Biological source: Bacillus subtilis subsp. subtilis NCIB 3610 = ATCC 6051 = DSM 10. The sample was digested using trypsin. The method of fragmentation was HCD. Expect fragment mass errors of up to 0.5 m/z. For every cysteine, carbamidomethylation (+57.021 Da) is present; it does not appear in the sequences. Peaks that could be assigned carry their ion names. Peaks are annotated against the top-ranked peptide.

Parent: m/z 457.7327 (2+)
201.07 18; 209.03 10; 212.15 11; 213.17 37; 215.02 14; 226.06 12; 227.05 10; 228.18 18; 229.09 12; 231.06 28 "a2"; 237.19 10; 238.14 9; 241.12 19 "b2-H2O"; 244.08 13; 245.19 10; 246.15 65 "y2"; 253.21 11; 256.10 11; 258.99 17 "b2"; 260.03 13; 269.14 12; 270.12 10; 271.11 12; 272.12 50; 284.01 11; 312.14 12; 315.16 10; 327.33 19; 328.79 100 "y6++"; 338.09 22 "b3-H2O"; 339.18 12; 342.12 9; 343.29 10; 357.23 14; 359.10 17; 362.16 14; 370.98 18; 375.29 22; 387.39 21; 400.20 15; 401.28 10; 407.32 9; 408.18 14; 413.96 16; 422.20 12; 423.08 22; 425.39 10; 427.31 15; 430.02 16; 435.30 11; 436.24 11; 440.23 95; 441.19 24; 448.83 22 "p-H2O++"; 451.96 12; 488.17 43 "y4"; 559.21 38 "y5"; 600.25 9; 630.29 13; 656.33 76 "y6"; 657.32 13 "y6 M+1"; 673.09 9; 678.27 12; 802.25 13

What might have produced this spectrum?
EEPALEAR
Probability: 99%